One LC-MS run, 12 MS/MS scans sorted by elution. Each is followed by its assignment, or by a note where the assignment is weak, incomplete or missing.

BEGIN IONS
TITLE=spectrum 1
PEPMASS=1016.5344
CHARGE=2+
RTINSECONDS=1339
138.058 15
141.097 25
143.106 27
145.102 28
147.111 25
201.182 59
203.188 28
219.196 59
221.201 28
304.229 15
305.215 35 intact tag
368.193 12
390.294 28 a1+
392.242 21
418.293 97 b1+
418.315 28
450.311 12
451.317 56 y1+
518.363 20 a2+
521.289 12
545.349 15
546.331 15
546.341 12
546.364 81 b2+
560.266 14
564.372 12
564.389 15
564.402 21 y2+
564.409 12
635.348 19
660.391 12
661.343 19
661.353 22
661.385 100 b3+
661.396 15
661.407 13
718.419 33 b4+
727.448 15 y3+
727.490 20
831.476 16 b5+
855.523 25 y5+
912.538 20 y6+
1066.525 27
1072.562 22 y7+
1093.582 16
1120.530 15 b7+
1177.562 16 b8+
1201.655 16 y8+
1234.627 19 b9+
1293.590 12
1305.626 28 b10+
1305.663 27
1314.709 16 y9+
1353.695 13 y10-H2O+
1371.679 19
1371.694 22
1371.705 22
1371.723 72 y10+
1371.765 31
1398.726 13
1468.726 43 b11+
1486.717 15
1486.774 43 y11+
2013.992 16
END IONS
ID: [+304.2054]-LQN[+0.9840]GLEC[+57.0215]GGAYLK[+304.2054], 99%
Molecular formula: C75[13C]14H146N22[15N]2O27S; Precursor mass error: -18.6 ppm; Observed mass: 2031.054 Da; Order taken from the database: none

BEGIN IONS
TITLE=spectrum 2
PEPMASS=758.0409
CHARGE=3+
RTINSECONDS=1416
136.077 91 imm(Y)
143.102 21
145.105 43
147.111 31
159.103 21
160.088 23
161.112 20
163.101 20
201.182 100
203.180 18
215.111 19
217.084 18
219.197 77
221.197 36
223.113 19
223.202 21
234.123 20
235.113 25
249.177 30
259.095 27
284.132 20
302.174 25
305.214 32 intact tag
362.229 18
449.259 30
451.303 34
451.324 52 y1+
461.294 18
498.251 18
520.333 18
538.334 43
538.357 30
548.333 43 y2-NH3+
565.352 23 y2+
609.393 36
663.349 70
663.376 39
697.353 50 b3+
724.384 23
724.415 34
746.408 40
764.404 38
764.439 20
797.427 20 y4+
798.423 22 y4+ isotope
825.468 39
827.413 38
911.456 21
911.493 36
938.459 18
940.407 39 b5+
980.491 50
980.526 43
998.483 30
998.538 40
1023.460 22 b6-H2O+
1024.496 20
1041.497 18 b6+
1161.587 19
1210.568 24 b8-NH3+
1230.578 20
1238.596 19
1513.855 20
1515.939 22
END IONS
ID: [+304.2054]-YNDENTVSFVTMNK[+304.2054] picked at isotope +2, 80%
Observed mass: 2271.101 Da (M+2 peak)

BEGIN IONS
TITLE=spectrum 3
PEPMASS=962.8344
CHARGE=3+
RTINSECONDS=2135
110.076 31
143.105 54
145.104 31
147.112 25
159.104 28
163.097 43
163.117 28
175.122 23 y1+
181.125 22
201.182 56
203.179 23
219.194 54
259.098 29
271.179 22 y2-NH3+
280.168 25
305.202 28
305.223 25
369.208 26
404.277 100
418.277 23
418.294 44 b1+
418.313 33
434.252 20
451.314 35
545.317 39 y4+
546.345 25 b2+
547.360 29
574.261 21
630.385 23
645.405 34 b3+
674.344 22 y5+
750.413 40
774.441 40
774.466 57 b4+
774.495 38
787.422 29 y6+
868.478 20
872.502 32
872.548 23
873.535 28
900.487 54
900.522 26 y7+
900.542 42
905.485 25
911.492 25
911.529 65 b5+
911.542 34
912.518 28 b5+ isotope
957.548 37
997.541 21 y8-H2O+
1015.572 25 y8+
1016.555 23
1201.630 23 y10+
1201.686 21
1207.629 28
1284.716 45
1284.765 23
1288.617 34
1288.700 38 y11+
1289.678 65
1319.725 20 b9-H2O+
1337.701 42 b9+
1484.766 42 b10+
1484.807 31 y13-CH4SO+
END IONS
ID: [+304.2054]-IQVEHPVTEM[+15.9949]ISSVDLIEEQIR picked at isotope +1, 99%
Molecular formula: C118[13C]7H209N32[15N]O42S; Observed mass: 2885.481 Da (M+1 peak); Order taken from the database: P6-E9, S13-V14, E19-I21

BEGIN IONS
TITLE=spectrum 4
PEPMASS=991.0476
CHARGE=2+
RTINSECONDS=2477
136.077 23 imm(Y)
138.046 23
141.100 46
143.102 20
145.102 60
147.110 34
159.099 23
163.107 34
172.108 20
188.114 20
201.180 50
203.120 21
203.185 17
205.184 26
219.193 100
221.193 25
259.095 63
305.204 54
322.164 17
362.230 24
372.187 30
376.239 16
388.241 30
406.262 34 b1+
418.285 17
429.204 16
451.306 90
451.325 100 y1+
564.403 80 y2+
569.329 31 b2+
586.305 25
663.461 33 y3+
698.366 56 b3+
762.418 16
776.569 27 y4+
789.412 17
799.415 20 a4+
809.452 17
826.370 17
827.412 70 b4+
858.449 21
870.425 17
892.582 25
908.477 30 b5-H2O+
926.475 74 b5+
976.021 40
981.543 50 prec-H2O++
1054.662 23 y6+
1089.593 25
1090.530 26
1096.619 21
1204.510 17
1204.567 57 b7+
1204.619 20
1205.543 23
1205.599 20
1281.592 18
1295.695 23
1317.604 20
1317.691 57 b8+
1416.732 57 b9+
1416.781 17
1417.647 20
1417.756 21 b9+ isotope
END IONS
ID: [+304.2054]-TYEEVYDLVIK[+304.2054] picked at isotope +1, 99%
Molecular formula: C78[13C]14H146N18[15N]2O27; Observed mass: 1980.081 Da (M+1 peak); Order taken from the database: Y6-D7

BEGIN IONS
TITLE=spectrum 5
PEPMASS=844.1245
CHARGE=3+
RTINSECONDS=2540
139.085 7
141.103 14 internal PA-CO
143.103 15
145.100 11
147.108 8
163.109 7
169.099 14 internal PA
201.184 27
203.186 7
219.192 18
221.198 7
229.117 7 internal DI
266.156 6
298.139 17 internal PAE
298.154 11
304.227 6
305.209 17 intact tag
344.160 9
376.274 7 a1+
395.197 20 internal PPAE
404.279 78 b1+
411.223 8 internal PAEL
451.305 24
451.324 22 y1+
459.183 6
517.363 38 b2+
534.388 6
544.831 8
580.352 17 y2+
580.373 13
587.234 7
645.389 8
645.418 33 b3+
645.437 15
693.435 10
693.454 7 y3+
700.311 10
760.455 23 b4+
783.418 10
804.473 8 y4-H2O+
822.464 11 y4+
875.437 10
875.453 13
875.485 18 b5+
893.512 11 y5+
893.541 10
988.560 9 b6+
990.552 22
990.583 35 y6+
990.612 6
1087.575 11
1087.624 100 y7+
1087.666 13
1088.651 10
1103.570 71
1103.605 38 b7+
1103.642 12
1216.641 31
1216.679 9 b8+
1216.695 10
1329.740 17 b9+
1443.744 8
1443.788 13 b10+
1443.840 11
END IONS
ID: [+304.2054]-VLQN[+0.9840]DIDLLNPPAELEK[+304.2054], 98%
Molecular formula: C99[13C]14H188N26[15N]2O36; Precursor mass error: -25.1 ppm; Observed mass: 2529.352 Da; Order taken from the database: none

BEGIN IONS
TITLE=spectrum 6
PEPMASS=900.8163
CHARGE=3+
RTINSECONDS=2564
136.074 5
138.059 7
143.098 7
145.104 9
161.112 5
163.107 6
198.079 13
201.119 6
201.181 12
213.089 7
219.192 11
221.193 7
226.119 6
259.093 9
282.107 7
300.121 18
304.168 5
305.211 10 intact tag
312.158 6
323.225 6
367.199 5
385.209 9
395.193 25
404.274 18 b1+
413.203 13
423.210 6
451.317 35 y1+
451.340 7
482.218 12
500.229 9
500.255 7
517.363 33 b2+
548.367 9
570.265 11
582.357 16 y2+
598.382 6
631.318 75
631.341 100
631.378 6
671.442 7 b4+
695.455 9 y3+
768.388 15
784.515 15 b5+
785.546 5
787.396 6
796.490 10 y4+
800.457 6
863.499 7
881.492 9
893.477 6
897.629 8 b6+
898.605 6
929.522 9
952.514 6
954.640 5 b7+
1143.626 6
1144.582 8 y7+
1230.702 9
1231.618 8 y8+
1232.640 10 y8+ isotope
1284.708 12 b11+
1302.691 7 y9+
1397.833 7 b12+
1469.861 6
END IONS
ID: [+304.2054]-VLPGLLGGSADLASSNM[+15.9949]TLMK[+304.2054] picked at isotope +1, 98%
Molecular formula: C103[13C]14H203N29[15N]2O36S2; Protein match: transketolase (Ahy_A02g006335, A0A445EA33); Species: Arachis hypogaea; Observed mass: 2699.427 Da (M+1 peak); Order taken from the database: P3-G4, G8-D11, S15-M17

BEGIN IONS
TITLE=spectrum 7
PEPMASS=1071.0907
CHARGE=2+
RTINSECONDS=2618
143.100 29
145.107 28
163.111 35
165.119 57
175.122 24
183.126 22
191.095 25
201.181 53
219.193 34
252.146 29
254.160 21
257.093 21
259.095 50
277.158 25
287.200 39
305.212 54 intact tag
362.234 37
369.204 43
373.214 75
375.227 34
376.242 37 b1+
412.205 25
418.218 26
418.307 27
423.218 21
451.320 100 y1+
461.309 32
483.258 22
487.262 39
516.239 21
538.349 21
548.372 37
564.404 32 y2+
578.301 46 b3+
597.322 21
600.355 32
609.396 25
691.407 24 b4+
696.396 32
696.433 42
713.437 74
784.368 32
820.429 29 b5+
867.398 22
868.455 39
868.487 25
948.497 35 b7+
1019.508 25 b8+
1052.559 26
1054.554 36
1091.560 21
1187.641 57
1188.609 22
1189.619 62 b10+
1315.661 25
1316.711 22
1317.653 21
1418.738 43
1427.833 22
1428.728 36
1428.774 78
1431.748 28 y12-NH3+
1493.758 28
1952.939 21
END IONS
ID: [+304.2054]-ASDIEGAAAVLDSAIK[+304.2054] picked at isotope +2, 99%
Molecular formula: C79[13C]14H159N23[15N]2O31; Observed mass: 2140.167 Da (M+2 peak); Order taken from the database: S2-D3, G6-A7, A9-V10, L11-A14

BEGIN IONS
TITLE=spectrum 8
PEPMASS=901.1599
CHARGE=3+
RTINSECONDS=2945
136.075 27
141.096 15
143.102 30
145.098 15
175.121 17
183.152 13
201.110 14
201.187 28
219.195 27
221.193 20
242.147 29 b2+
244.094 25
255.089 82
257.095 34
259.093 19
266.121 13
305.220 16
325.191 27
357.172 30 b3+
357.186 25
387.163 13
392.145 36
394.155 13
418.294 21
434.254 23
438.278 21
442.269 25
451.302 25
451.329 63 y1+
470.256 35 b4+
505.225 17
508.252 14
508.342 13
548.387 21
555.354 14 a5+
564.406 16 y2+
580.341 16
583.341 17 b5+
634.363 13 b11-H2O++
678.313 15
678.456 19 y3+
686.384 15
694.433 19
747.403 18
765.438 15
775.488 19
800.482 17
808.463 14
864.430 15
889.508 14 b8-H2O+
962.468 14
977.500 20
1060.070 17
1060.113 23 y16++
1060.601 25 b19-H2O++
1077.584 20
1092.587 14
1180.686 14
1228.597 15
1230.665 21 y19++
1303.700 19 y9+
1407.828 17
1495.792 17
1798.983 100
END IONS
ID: LQDILPNIIHQLGPDNLENLK[+304.2054], 90%
Molecular formula: C114[13C]7H201N32[15N]O36; Precursor mass error: -19.9 ppm; Observed mass: 2700.458 Da; Order taken from the database: L1-Q2, P6-L12, G13-E18

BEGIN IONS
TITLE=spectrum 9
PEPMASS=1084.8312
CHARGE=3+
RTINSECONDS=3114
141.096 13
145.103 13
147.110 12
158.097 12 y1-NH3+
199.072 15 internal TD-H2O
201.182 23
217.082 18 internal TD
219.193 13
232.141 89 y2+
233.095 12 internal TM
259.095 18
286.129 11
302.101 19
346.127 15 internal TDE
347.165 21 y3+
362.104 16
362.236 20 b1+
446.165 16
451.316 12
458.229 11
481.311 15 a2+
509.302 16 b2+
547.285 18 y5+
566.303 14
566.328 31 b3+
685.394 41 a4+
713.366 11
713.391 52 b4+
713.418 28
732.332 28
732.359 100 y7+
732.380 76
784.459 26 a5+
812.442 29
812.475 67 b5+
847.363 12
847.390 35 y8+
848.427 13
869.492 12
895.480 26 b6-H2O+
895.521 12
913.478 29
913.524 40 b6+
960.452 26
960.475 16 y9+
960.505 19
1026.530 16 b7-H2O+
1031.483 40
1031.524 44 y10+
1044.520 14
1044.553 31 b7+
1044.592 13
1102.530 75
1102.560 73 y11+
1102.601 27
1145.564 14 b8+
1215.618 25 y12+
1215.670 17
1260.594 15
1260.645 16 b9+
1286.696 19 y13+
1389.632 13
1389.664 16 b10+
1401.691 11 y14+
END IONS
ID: [+304.2054]-GFGFVTMTDESEMNDAIAALDGQSLDGR picked at isotope +1, 85%; alternatively [+304.2054]-GFGFVTMTDESEMN[+0.9840]DAIAALDGQSLDGR, 15%
The 1 Da shift has two readings: isotope or deamidation.
Molecular formula: C130[13C]7H215N36[15N]O50S2; Observed mass: 3251.472 Da (M+1 peak); Order taken from the database: S11-N14, G22-Q23, S24-L25, G27-R28

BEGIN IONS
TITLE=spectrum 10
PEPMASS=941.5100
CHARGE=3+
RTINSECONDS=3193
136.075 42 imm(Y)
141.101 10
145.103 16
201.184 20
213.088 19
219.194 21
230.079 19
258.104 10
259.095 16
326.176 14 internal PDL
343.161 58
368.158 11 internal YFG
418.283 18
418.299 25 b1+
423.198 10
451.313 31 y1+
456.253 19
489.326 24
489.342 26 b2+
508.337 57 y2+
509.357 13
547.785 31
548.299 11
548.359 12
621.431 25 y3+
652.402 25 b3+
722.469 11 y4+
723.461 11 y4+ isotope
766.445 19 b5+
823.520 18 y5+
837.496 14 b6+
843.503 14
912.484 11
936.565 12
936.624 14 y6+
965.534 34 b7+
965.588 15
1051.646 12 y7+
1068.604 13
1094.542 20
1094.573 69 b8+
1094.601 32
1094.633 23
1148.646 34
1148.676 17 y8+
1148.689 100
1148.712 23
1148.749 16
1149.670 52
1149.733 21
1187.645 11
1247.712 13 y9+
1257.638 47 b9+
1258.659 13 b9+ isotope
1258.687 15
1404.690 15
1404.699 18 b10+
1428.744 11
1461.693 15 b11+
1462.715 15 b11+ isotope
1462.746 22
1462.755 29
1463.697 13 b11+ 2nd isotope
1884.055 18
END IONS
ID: [+304.2054]-LAYGGAQEYFGIVPDLTTLGK[+304.2054] picked at isotope +1, 99%
Molecular formula: C117[13C]14H205N29[15N]2O37; Protein match: glutamate-1-semialdehyde 2,1-aminomutase (Ahy_A06g026186, A0A445CJQ6); Species: Arachis hypogaea; Observed mass: 2821.508 Da (M+1 peak); Order taken from the database: none

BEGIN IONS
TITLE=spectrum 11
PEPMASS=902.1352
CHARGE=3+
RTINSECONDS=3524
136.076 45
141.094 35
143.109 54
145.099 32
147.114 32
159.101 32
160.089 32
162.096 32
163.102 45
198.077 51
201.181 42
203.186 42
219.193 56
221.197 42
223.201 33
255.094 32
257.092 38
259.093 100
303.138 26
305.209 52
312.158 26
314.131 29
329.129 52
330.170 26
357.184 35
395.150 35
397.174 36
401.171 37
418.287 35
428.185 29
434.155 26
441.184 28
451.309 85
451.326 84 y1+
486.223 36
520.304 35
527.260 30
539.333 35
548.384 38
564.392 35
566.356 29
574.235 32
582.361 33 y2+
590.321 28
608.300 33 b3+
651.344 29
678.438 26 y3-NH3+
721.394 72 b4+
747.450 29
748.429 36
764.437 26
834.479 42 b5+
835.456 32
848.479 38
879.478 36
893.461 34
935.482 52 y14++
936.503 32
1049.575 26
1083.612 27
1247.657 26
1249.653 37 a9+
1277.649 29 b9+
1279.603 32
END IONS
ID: [+304.2054]-GDMLIAQDEIFGPVMSLMK[+304.2054] picked at isotope +1, 80%
Observed mass: 2703.384 Da (M+1 peak)

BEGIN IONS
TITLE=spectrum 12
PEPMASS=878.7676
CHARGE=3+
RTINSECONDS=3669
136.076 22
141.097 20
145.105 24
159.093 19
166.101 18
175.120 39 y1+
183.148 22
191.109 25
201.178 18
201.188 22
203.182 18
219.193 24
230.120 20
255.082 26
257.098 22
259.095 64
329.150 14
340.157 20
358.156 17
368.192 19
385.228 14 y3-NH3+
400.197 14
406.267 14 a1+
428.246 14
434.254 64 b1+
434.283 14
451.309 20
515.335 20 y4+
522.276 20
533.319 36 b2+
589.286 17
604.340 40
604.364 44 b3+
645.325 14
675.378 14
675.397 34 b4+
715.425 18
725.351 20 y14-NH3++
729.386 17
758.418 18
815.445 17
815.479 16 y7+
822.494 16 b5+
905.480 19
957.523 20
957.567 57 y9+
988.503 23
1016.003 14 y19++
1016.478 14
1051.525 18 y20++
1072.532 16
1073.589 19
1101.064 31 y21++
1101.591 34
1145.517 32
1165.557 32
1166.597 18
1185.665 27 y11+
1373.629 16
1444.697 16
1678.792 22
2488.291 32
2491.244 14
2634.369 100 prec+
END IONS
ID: [+304.2054]-EVAAFAQFGSDLDAATQALLNR, carrying a sodium ion in place of a proton (+21.982 Da) at an undetermined site, 90%
Observed mass: 2633.281 Da

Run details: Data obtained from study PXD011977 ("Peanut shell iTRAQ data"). Species sampled: Arachis hypogaea. Recorded for this sample: run type: fraction series; material: shell; extract: high-pH reversed-phase peptide fraction; itraq channels: mixed treatment conditions. The peptides come from proteins digested with trypsin. MS used: TripleTOF 5600.